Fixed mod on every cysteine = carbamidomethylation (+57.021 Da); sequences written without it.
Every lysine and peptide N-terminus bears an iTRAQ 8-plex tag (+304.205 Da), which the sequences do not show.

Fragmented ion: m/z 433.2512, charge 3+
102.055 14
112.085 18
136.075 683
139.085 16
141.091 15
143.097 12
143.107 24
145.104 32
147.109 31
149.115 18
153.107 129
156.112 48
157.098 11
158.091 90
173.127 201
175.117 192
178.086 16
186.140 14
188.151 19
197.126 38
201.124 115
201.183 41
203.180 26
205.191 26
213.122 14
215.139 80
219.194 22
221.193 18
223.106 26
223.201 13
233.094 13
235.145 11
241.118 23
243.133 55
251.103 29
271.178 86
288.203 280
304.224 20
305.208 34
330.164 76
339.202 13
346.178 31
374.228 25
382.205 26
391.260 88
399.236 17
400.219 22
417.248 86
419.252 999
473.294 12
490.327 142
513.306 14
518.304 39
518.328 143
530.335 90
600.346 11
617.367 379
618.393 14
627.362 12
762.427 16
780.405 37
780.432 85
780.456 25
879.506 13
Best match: NVYSLEIR
P(correct): 0.99
Calculated monoisotopic mass: 1296.7345 Da | Precursor error: -2.1 ppm | Explained intensity: 73% | Bond coverage: 7 of 7 | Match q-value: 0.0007 | Protein match: Titin (TTN, A0ABI8A553) | Residues whose order the peaks leave open: none
Explained peaks:
b_1	419.25
imm. Y	136.08
y_5	617.37
y_2	288.20
y_1	175.12
b_2	518.33
a_2	490.33
int SL	201.12
y_1-17	158.09
y_4	530.34
a_1	391.26
y_2-17	271.18
y_3	417.25
y_6	780.43
int YS	251.10
y_6-17^2+	382.21
y_3-17	400.22
y_3-18	399.24
y_6-18	762.43
imm. E	102.06
y_4-17	513.31
int YS-18	233.09
y_7	879.51
y_5-17	600.35

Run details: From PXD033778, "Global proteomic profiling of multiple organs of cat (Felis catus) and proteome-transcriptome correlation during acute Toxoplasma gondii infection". This sample is of Felis catus origin. For digestion, trypsin was used. Acquisition was done on TripleTOF 5600.